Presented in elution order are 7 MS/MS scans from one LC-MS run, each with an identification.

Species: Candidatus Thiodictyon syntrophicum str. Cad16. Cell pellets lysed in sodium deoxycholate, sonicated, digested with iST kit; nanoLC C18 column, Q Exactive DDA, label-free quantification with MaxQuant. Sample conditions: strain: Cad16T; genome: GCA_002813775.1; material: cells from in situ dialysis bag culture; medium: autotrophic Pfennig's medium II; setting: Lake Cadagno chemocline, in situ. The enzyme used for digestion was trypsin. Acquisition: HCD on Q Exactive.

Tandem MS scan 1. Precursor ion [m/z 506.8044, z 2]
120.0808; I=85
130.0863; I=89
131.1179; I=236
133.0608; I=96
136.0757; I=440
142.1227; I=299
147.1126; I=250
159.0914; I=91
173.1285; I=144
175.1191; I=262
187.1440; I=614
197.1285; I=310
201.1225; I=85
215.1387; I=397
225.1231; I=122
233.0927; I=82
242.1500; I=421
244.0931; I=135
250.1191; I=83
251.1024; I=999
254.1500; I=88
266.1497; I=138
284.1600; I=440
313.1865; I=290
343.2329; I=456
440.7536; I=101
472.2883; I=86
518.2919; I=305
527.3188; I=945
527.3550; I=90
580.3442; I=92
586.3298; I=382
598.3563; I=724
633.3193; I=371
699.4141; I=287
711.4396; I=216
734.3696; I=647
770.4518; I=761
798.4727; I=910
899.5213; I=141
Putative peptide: ITSIAPSPVK (99%)
Elemental formula: C46H81N11O14 | Precursor mass error: -2.2 ppm | Intensity explained: 46%
Fragment annotation: 130.0863 (y1-NH3); 147.1126 (y1); 173.1285 (int. SI-CO); 187.1440 (a2); 197.1285 (b2-H2O); 201.1225 (int. SI); 215.1387 (b2); 284.1600 (b3-H2O); 343.2329 (y3); 527.3188 (y5); 580.3442 (y6-H2O); 598.3563 (y6); 711.4396 (y7); 798.4727 (y8); 899.5213 (y9)

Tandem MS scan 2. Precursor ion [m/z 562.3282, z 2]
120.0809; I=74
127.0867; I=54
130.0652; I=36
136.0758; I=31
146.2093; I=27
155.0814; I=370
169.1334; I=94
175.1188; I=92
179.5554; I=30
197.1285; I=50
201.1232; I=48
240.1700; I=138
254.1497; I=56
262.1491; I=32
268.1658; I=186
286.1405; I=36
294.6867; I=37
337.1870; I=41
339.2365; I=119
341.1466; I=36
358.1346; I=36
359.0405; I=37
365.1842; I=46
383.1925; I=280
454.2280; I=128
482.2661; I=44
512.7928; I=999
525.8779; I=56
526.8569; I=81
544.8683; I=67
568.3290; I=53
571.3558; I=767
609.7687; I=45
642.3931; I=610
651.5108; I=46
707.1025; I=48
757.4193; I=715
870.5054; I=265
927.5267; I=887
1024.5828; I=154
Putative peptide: VPGLDAPVTVR (99%)
Elemental formula: C50H86N14O15 | Precursor mass error: +1.9 ppm | Intensity explained: 84%
Fragment annotation: 127.0867 (int. PG-CO); 155.0814 (int. PG); 169.1334 (a2); 175.1188 (y1); 197.1285 (b2); 201.1232 (int. VT); 254.1497 (b3); 268.1658 (int. PGL); 286.1405 (int. GLD); 383.1925 (int. PGLD); 454.2280 (int. PGLDA); 482.2661 (b5); 512.7928 (y10^2); 571.3558 (y5); 642.3931 (y6); 757.4193 (y7); 870.5054 (y8); 927.5267 (y9); 1024.5828 (y10)

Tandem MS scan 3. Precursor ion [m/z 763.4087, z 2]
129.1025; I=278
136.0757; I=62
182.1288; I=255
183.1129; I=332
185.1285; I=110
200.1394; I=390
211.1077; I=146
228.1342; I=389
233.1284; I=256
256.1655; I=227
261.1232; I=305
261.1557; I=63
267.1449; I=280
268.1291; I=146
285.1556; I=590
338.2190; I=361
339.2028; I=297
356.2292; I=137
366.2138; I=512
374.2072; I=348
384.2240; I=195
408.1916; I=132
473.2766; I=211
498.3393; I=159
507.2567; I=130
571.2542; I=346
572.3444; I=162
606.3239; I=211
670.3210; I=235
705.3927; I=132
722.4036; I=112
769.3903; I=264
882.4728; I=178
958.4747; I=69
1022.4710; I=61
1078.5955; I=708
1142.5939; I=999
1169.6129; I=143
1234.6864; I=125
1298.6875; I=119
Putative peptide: QVGVPYIVVYM[Oxidation]NK (99%)
Elemental formula: C71H112N16O19S | Precursor mass error: +1.2 ppm | Intensity explained: 81%
Fragment annotation: 129.1025 (y1-H2O); 136.0757 (immonium Y); 200.1394 (a2); 211.1077 (b2-NH3); 228.1342 (b2); 233.1284 (int. PY-CO); 256.1655 (int. VGV); 261.1232 (int. PY); 261.1557 (y2); 267.1449 (b3-H2O); 268.1291 (b3-NH3); 285.1556 (b3); 356.2292 (a4); 366.2138 (b4-H2O); 374.2072 (int. PYI); 384.2240 (b4); 408.1916 (y3); 473.2766 (int. VPYI); 507.2567 (y4-CH4SO); 571.2542 (y4); 572.3444 (int. PYIVV); 606.3239 (y5-CH4SO); 670.3210 (y5); 705.3927 (y6-CH4SO); 769.3903 (y6); 882.4728 (y7); 1078.5955 (y9-CH4SO); 1142.5939 (y9); 1234.6864 (y11-CH4SO); 1298.6875 (y11)

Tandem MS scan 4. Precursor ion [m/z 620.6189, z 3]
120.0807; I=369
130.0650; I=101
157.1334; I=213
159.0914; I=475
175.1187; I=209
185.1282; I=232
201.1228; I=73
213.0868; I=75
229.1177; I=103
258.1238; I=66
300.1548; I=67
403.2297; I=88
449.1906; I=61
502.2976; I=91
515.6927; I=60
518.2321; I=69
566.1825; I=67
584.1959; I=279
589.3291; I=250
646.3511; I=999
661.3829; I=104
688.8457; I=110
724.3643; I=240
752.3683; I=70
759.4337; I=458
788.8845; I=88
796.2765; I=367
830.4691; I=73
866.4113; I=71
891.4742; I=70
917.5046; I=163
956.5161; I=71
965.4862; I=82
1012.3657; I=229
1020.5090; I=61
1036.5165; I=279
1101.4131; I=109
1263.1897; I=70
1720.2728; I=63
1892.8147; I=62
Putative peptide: HDDDTPDFSALGSVVER (99%)
Elemental formula: C78H118N22O31 | Precursor mass error: +0.8 ppm | Intensity explained: 66%
Fragment annotation: 120.0807 (immonium F); 157.1334 (int. AL-CO); 175.1187 (y1); 185.1282 (int. AL); 201.1228 (int. VE-CO); 213.0868 (int. PD); 229.1177 (int. VE); 403.2297 (y3); 502.2976 (y4); 515.6927 (b9^2); 566.1825 (b5-H2O); 584.1959 (b5); 589.3291 (y5); 646.3511 (y6); 759.4337 (y7); 796.2765 (b7); 830.4691 (y8); 917.5046 (y9); 1012.3657 (b9-H2O); 1101.4131 (b10)

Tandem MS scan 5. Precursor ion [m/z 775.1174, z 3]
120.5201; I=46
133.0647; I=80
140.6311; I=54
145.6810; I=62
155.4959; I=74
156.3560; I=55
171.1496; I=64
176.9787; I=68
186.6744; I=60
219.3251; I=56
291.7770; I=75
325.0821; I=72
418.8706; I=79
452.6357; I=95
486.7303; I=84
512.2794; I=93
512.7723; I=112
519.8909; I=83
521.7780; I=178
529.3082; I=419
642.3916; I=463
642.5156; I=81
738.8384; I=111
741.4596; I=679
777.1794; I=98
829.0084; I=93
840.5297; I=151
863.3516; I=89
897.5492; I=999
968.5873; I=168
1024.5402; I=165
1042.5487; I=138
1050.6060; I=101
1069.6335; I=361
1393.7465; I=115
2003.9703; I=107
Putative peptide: VVNNKTLGDTIVTAGVVIPLGSR (90%)
Elemental formula: C102H179N29O32 | Precursor mass error: +1.4 ppm | Intensity explained: 68%
Fragment annotation: 171.1496 (a2); 512.2794 (y5-NH3); 512.7723 (b10-H2O^2); 521.7780 (b10^2); 529.3082 (y5); 642.3916 (y6); 741.4596 (y7); 840.5297 (y8); 897.5492 (y9); 968.5873 (y10); 1024.5402 (b10-H2O); 1042.5487 (b10); 1069.6335 (y11)

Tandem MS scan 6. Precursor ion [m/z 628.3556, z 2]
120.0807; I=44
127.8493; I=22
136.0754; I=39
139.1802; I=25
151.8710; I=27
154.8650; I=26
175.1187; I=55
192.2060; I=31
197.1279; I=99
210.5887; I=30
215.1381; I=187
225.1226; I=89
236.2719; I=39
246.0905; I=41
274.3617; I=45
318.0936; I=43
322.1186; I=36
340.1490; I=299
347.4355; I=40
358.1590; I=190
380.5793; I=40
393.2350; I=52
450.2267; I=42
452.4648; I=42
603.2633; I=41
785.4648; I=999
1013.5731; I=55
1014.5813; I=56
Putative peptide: EIDIPGPVFLR (90%)
Elemental formula: C59H94N14O16 | Precursor mass error: -0.5 ppm | Intensity explained: 78%
Fragment annotation: 120.0807 (immonium F); 175.1187 (y1); 197.1279 (int. PV); 215.1381 (a2); 225.1226 (b2-H2O); 340.1490 (b3-H2O); 358.1590 (b3); 393.2350 (y7^2); 785.4648 (y7); 1013.5731 (y9); 1014.5813 (y9 isotope)

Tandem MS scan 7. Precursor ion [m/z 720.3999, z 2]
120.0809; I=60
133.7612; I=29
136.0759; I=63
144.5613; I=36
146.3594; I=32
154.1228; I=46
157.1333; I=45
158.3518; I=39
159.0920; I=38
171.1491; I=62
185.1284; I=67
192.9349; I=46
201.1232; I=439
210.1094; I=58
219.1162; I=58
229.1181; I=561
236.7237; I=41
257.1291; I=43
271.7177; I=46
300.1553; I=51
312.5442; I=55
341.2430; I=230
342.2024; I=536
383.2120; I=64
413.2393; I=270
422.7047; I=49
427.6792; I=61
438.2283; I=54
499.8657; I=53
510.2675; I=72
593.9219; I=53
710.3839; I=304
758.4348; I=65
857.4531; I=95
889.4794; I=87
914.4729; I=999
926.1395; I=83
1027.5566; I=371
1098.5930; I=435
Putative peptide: DLLALGFSLYATR (99%)
Elemental formula: C67H106N16O19 | Precursor mass error: +2.2 ppm | Intensity explained: 74%
Fragment annotation: 120.0809 (immonium F); 136.0759 (immonium Y); 157.1333 (int. LA-CO); 185.1284 (int. LA); 201.1232 (a2); 229.1181 (b2); 342.2024 (b3); 413.2393 (b4); 510.2675 (y4); 710.3839 (y6); 857.4531 (y7); 914.4729 (y8); 1027.5566 (y9); 1098.5930 (y10)